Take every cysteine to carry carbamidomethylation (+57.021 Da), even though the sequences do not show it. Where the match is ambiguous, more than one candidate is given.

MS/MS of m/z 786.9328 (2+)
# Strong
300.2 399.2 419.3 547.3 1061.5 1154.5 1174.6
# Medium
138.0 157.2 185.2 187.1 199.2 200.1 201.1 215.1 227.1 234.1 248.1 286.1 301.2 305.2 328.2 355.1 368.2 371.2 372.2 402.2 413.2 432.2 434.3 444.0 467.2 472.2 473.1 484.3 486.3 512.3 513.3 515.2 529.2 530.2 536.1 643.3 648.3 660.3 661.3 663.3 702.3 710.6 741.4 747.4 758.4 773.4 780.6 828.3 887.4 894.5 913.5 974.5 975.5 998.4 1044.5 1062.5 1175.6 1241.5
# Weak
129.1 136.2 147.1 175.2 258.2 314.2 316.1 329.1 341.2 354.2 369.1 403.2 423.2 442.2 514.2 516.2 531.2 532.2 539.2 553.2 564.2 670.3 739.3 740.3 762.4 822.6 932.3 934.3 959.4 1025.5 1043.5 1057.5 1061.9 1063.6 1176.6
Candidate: LADVLSSNLLQNASK, 0.99
Elemental formula: C67H117N19O24; Intensity explained: 49%; Bond coverage: 13 of 14; Protein: DUF4384 domain-containing protein (Tery_1104, Q116V5); Position in protein: 47-61; Protein's organism: Trichodesmium erythraeum; Measured neutral mass: 1571.851 Da; Order taken from the database: L1-A2
Identified fragments:
| m/z | ion |
|---|---|
| 129.1 | y1-H2O |
| 147.1 | y1 |
| 157.2 | a2 |
| 185.2 | b2 |
| 234.1 | y2 |
| 300.2 | b3 |
| 305.2 | y3 |
| 371.2 | a4 |
| 399.2 | b4 |
| 419.3 | y4 |
| 484.3 | a5 |
| 512.3 | b5 |
| 529.2 | y5-H2O |
| 530.2 | y5-NH3 |
| 531.2 | y5-NH3 M+1 |
| 547.3 | y5 |
| 643.3 | y6-NH3 |
| 660.3 | y6 |
| 661.3 | y6 M+1 |
| 773.4 | y7 |
| 887.4 | y8 |
| 913.5 | b9 |
| 974.5 | y9 |
| 975.5 | y9 M+1 |
| 1043.5 | y10-H2O |
| 1044.5 | y10-NH3 |
| 1061.5 | y10 |
| 1174.6 | y11 |
| 1175.6 | y11 M+1 |

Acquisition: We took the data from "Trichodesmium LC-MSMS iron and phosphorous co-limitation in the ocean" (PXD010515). Taxon: Trichodesmium erythraeum IMS101. The sample: strain: IMS101. Proteins were digested with trypsin. Instrument of acquisition: Orbitrap Fusion. Fragment masses are of low resolution, good to about 0.5 m/z.